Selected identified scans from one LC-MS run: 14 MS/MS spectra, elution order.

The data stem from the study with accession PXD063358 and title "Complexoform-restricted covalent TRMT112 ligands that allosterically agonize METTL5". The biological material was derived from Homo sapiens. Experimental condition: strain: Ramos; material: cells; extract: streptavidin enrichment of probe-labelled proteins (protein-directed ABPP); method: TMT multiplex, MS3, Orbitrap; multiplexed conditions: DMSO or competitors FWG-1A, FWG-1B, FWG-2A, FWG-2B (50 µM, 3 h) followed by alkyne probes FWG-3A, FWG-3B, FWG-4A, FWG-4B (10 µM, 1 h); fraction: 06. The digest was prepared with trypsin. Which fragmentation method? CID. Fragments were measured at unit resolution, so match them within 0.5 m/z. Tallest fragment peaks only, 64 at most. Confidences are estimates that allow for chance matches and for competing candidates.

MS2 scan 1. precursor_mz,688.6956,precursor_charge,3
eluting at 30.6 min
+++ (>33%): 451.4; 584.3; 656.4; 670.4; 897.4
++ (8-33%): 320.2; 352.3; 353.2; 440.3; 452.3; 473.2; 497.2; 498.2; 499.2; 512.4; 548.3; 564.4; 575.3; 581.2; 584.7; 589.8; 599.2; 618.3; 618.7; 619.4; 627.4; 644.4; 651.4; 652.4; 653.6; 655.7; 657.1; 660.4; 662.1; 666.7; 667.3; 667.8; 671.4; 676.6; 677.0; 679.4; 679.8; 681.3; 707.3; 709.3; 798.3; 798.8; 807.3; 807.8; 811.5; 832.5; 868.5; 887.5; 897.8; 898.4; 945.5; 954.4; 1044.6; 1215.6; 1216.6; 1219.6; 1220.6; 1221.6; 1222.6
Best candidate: (+304.21)-STSTSEPTTGC(+57.02)SLK(+304.21) (prob. 0.99)
Matched intensity: 30% | Species: Homo sapiens
Assigned peaks:
y(1): 451.4
y(1) 13C: 452.3
b(8)²⁺: 548.3
y(2): 564.4
y(8)²⁺: 584.3
b(10)²⁺: 627.4
y(3): 651.4
b(4): 681.3
b(11)²⁺: 707.3
b(13)²⁺: 807.3
y(4): 811.5
y(5): 868.5
b(6): 897.4

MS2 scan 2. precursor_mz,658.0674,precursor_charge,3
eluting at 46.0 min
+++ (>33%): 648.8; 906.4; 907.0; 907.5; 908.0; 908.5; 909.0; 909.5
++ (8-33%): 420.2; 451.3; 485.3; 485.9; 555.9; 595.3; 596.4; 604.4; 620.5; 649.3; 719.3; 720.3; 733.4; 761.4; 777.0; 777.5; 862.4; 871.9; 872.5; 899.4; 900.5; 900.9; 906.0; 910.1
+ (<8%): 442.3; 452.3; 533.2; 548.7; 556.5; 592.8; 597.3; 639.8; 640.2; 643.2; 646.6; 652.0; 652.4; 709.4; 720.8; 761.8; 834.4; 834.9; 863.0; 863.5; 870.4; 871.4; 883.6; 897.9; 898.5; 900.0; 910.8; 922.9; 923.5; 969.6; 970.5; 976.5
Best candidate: (+304.21)-DLAEENLK(+304.21)K(+304.21) (prob. 0.90)
Matched intensity: 17% | Species: Homo sapiens
Assigned peaks:
b(1): 420.2
y(2)²⁺: 442.3
y(1): 451.3
y(1) 13C: 452.3
y(4)²⁺: 555.9
b(3): 604.4
y(5)²⁺: 620.5
y(7)²⁺: 720.3
b(4): 733.4
b(8)²⁺: 761.4
y(8)²⁺: 777.0
b(5): 862.4
y(2): 883.6
b(6): 976.5

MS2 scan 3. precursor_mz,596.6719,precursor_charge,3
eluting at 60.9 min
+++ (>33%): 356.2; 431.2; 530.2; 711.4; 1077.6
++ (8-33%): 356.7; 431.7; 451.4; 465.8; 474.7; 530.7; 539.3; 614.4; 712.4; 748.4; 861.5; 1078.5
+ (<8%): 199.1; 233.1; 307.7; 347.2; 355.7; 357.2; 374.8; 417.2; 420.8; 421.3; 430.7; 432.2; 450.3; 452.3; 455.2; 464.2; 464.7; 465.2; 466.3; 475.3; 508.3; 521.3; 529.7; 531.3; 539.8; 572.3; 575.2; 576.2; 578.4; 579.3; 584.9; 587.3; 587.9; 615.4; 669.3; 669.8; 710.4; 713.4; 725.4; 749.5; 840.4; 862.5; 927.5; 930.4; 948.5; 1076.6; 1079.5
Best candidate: (+304.21)-SQLDISEPYK(+304.21) (prob. 0.99)
Matched intensity: 78% | Species: Homo sapiens
Assigned peaks:
y(2)²⁺: 307.7
y(3)²⁺: 356.2
y(4)²⁺: 420.8
b(5)²⁺: 431.2
y(1): 451.4
y(1) 13C: 452.3
y(5)²⁺: 464.2
b(6)-H2O²⁺: 465.8
b(6)²⁺: 474.7
b(7)-H2O²⁺: 530.2
b(7)²⁺: 539.3
y(7)²⁺: 578.4
b(8)²⁺: 587.9
y(2): 614.4
y(2) 13C: 615.4
b(9)²⁺: 669.3
y(3): 711.4
y(3) 13C: 712.4
b(4): 748.4
b(4) 13C: 749.5
y(4): 840.4
b(5): 861.5
b(5) 13C: 862.5
y(5): 927.5
b(6): 948.5
b(7): 1077.6
b(7) 13C: 1078.5

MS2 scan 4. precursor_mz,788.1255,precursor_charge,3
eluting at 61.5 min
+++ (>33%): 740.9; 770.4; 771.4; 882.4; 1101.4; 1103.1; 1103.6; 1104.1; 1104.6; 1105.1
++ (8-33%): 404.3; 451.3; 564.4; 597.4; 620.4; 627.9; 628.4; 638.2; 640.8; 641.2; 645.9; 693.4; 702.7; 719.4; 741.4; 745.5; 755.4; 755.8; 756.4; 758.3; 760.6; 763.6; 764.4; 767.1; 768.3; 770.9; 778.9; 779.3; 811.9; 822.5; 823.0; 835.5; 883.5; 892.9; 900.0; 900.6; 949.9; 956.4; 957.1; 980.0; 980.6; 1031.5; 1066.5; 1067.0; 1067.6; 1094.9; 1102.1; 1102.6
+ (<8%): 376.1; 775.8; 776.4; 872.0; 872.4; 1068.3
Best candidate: (+304.21)-VSEVYPEK(+304.21)EELK(+304.21) (prob. 0.99)
Matched intensity: 28% | Species: Homo sapiens
Assigned peaks:
a(1): 376.1
b(1): 404.3
y(1): 451.3
y(2): 564.4
b(3): 620.4
y(5)²⁺: 627.9
y(3): 693.4
b(4): 719.4
y(7)²⁺: 740.9
b(8)²⁺: 771.4
y(4): 822.5
b(9)²⁺: 835.5
y(9)²⁺: 872.4
b(5): 882.4
b(5) 13C: 883.5
b(10)²⁺: 900.0
b(11)²⁺: 956.4
y(11)²⁺: 980.0

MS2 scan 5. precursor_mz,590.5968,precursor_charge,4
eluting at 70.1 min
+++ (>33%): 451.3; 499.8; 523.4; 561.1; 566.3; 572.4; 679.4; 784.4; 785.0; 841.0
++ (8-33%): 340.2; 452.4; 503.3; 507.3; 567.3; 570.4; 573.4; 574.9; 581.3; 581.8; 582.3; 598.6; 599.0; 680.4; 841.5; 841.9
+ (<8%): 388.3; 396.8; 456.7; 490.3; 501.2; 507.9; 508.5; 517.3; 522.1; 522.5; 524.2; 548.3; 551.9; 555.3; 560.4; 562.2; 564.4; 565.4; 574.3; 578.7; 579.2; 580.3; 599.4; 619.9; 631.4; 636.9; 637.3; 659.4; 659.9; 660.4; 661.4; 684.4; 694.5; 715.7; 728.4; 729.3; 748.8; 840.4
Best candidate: (+304.21)-EK(+304.21)FPQEEAIIDK(+304.21) (prob. 0.99)
Matched intensity: 42% | Species: Homo sapiens
Assigned peaks:
y(3)²⁺: 340.2
y(1): 451.3
y(1) 13C: 452.4
b(3)²⁺: 507.3
y(7)²⁺: 561.1
y(2): 566.3
y(2) 13C: 567.3
y(3): 679.4
y(3) 13C: 680.4
b(8)²⁺: 784.4
b(9)²⁺: 841.0

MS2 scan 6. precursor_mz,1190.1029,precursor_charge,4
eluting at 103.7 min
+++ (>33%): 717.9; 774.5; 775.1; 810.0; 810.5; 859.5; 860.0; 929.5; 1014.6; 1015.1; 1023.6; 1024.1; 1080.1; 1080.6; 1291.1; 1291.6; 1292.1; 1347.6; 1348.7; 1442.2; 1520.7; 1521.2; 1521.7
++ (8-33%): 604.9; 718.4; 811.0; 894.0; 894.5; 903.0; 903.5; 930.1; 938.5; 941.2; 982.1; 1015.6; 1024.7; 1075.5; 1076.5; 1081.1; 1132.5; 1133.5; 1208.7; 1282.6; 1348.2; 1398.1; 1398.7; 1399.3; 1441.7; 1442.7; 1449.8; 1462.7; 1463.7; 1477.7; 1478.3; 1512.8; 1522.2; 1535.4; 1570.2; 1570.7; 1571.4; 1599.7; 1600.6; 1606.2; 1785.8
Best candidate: (+304.21)-VK(+304.21)EENPEIAVSASTIPEQIQSLSVHDSQGPPNANEDYR (prob. 0.90)
Matched intensity: 47% | Species: Homo sapiens
Assigned peaks:
b(5)²⁺: 604.9
b(7)²⁺: 717.9
b(8)²⁺: 774.5
b(9)²⁺: 810.0
b(10)²⁺: 859.5
b(11)²⁺: 903.0
b(12)²⁺: 938.5
b(13)²⁺: 982.1
y(28)³⁺: 1014.6
y(9): 1075.5
y(9) 13C: 1076.5
y(10): 1132.5
y(10) 13C: 1133.5
b(5): 1208.7
y(23)²⁺: 1291.6
y(12) or y(24)²⁺: 1347.6
y(25)²⁺: 1398.1
y(26)²⁺: 1442.2
y(13): 1462.7
y(13) 13C: 1463.7
y(27)²⁺ or b(22)-H2O²⁺: 1477.7
y(28)²⁺: 1521.2
y(29)²⁺: 1570.2
y(14): 1599.7
y(14) 13C: 1600.6
y(30)²⁺: 1606.2
y(16): 1785.8

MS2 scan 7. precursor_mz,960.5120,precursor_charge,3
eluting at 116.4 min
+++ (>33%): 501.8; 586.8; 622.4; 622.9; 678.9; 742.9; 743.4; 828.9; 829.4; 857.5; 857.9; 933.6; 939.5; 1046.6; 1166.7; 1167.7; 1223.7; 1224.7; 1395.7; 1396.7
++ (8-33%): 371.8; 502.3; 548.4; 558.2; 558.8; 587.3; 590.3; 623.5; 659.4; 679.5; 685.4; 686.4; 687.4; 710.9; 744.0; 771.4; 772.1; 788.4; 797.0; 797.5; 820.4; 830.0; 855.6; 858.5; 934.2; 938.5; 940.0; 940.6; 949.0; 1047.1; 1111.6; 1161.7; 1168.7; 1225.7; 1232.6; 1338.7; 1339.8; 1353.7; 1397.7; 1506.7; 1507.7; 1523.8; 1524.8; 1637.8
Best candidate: (+304.21)-AATHGLM(+15.99)LGALQGDGPLPAELEELR (prob. 0.99)
Matched intensity: 58% | Species: Homo sapiens
Assigned peaks:
b(5)²⁺: 371.8
b(7)²⁺: 501.8
b(3): 548.4
b(9)²⁺: 586.8
b(10)²⁺: 622.4
y(5): 659.4
b(11)²⁺: 678.9
b(4): 685.4
b(12)²⁺: 742.9
b(13)²⁺ or y(6)-NH3: 771.4
y(6): 788.4
b(14)²⁺: 828.9
b(6): 855.6
b(15)²⁺: 857.9
y(8)-H2O: 938.5
y(18)²⁺: 939.5
b(19)²⁺: 1046.6
y(10): 1166.7
y(11): 1223.7
y(11) 13C: 1224.7
b(22)²⁺: 1232.6
y(12): 1338.7
y(12) 13C: 1339.8
b(24)²⁺: 1353.7
y(13): 1395.7
y(13) 13C: 1396.7
y(14): 1523.8
y(14) 13C: 1524.8

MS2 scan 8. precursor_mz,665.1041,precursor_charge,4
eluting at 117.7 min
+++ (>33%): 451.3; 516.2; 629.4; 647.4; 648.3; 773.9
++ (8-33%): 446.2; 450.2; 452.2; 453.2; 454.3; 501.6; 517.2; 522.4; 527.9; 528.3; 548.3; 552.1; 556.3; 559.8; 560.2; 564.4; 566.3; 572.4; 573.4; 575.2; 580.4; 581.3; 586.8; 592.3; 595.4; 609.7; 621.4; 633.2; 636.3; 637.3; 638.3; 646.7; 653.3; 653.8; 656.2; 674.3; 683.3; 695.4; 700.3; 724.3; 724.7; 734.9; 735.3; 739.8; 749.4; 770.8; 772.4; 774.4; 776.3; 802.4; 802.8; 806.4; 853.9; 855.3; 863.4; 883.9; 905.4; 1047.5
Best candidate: (+304.21)-DVDDGLQAAEEVGYPVMIK(+304.21) (prob. 0.99)
Matched intensity: 26% | Species: Homo sapiens
Assigned peaks:
y(1): 451.3
y(1) 13C: 452.2
y(2): 564.4
b(9)²⁺: 595.4
y(3): 695.4
y(10)²⁺: 734.9
b(4): 749.4
b(12)²⁺: 773.9
b(13)²⁺: 802.4
b(5): 806.4
b(14)²⁺: 883.9
b(7) or b(17)²⁺: 1047.5

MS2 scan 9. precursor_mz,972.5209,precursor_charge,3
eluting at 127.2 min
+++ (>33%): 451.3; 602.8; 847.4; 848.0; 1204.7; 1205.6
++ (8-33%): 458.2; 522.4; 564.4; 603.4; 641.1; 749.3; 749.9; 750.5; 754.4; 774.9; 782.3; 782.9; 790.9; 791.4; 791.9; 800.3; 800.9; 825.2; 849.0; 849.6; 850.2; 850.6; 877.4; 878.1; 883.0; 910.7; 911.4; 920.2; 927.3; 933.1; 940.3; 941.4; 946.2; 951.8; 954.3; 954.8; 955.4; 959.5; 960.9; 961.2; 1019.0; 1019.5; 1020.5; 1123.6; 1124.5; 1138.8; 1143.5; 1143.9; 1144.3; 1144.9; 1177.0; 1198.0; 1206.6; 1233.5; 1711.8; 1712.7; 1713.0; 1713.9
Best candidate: (+304.21)-VVYDLDNPNYTIPEEGDILK(+304.21) (prob. 0.90)
Matched intensity: 41% | Species: Homo sapiens
Assigned peaks:
y(1): 451.3
y(2): 564.4
y(8)²⁺: 602.8
b(10)²⁺: 749.3
y(11)²⁺: 791.4
b(12)-H2O²⁺: 847.4
y(5): 849.6
y(14)²⁺: 954.3
b(7): 1123.6
b(7) 13C: 1124.5
b(18)²⁺: 1177.0
y(8): 1204.7
y(8) 13C: 1205.6
b(12): 1711.8
b(12) 13C: 1712.7

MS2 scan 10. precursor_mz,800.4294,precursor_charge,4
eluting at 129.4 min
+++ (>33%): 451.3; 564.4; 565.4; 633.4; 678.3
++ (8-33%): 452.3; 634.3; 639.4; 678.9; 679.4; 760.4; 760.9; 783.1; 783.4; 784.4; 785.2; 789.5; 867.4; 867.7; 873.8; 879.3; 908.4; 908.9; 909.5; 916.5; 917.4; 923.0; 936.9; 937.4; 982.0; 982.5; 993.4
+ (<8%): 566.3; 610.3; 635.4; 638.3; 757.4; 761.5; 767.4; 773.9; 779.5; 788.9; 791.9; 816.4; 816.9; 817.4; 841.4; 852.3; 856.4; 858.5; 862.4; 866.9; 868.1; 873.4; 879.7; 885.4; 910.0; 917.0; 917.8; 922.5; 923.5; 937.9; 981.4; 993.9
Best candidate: (+304.21)-DGGVPADPDNIYLTTGASDGISTILK(+304.21) (prob. 0.90)
Matched intensity: 46% | Species: Homo sapiens
Assigned peaks:
y(1): 451.3
y(1) 13C: 452.3
y(2): 564.4
y(2) 13C: 565.4
b(4): 633.4
b(4) 13C: 634.3
b(11)²⁺: 678.3
b(6)-H2O: 783.4
y(13)²⁺: 784.4
b(14)²⁺: 867.4
b(7): 916.5
b(15)²⁺: 917.4
y(15)²⁺: 923.0

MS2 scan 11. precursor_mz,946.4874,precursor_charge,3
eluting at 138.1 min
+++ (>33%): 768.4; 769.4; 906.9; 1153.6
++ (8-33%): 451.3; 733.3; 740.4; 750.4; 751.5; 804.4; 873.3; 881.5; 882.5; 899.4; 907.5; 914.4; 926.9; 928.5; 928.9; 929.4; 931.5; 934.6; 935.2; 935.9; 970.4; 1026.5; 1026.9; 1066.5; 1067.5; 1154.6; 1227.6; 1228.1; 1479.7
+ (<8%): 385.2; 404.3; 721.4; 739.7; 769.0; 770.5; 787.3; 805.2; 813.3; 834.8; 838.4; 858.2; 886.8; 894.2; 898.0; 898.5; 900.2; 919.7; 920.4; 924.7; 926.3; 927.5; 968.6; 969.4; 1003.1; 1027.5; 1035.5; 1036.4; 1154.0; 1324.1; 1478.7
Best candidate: (+304.21)-VTFGEDLSPEVFDESLPANTPLR (prob. 0.90)
Matched intensity: 34% | Species: Homo sapiens
Assigned peaks:
y(3): 385.2
b(1): 404.3
y(7)-H2O: 750.4
y(7): 768.4
b(12)-H2O²⁺: 804.4
b(5): 838.4
y(8): 881.5
b(14)²⁺: 935.9
y(9): 968.6
b(16)-H2O²⁺: 1026.5
b(16)²⁺: 1035.5
b(7): 1066.5
b(7) 13C: 1067.5
b(8): 1153.6
b(20)²⁺: 1227.6
b(11): 1478.7

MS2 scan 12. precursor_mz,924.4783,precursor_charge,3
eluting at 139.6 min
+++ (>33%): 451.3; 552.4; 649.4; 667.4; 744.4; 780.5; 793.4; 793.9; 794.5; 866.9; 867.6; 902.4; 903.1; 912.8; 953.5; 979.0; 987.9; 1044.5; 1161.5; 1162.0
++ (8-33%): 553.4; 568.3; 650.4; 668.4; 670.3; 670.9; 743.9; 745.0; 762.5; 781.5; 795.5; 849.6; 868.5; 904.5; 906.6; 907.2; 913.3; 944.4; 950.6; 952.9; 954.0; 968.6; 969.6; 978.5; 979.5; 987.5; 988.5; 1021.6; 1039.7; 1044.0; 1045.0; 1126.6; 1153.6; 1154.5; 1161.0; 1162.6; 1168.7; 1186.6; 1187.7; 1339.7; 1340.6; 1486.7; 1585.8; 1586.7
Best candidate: (+304.21)-ENFVETEGEFVFATSLDTK(+304.21) (prob. 0.99)
Matched intensity: 55% | Species: Homo sapiens
Assigned peaks:
y(1): 451.3
y(2): 552.4
y(2) 13C: 553.4
y(3)-H2O: 649.4
y(3): 667.4
y(3) 13C: 668.4
b(9)²⁺: 670.3
b(10)²⁺: 743.9
y(4)-H2O: 762.5
y(4): 780.5
b(11)²⁺: 793.4
y(5)-H2O: 849.6
b(12)²⁺: 866.9
y(5): 867.6
y(5) 13C: 868.5
b(13)²⁺: 902.4
y(6)-H2O: 950.6
b(14)²⁺: 953.5
y(6): 968.6
y(6) 13C: 969.6
b(15)-H2O²⁺: 987.5
y(7)-H2O: 1021.6
y(7): 1039.7
b(16)-H2O²⁺: 1044.0
b(7): 1153.6
b(7) 13C: 1154.5
b(18)²⁺: 1161.5
y(8)-H2O: 1168.7
y(8): 1186.6
y(8) 13C: 1187.7
b(9): 1339.7
b(9) 13C: 1340.6
b(10): 1486.7
b(11): 1585.8
b(11) 13C: 1586.7

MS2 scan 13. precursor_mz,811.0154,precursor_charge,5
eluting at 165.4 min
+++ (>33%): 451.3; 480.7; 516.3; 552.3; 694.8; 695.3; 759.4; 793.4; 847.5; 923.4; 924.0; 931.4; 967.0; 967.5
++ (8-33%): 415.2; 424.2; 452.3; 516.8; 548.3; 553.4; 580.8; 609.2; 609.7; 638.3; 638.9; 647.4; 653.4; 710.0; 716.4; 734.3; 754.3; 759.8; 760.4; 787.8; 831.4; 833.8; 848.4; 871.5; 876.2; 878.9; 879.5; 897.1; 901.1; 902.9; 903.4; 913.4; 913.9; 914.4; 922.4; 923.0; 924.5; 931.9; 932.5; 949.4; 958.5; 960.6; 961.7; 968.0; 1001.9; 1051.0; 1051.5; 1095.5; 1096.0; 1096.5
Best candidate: (+304.21)-ENVSILAEDLEGSLASSVAGPNSESM(+15.99)IFETTTK(+304.21) (prob. 0.90)
Matched intensity: 36% | Species: Homo sapiens
Assigned peaks:
y(1): 451.3
y(1) 13C: 452.3
b(7)²⁺ or y(6)²⁺: 516.3
b(2): 548.3
y(2): 552.3
y(2) 13C: 553.4
b(3): 647.4
y(3): 653.4
b(4)-H2O: 716.4
b(4): 734.3
b(5): 847.5
b(5) 13C: 848.4
y(14)²⁺: 931.4
b(6): 960.6
b(6) 13C: 961.7
b(16)²⁺ or y(15)²⁺: 967.0
b(18)-H2O²⁺ or y(17)-H2O²⁺: 1051.0

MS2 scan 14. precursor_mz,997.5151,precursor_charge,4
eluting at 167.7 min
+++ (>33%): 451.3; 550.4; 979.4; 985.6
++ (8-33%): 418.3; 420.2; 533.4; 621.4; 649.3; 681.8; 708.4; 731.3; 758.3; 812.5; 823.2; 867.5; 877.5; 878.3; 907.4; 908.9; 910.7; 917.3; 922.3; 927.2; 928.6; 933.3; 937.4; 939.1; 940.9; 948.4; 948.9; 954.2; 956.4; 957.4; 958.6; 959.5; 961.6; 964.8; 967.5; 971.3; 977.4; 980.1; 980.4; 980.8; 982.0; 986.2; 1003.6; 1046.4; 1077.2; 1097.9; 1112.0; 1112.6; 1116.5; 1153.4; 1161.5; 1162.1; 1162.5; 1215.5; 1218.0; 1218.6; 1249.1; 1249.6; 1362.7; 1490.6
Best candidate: (+304.21)-DLPQTM(+15.99)DQIQDQFNDLVISDGSSLEDLVVK(+304.21) (prob. 0.90)
Matched intensity: 28% | Species: Homo sapiens
Assigned peaks:
b(1): 420.2
y(1): 451.3
b(2) or y(2)-NH3: 533.4
y(2): 550.4
y(3): 649.3
b(4): 758.3
y(5): 877.5
b(16)²⁺: 1112.0
b(17)²⁺: 1162.1
b(18)²⁺: 1218.0
y(20)²⁺: 1249.1
b(8): 1249.6
b(9): 1362.7
b(10): 1490.6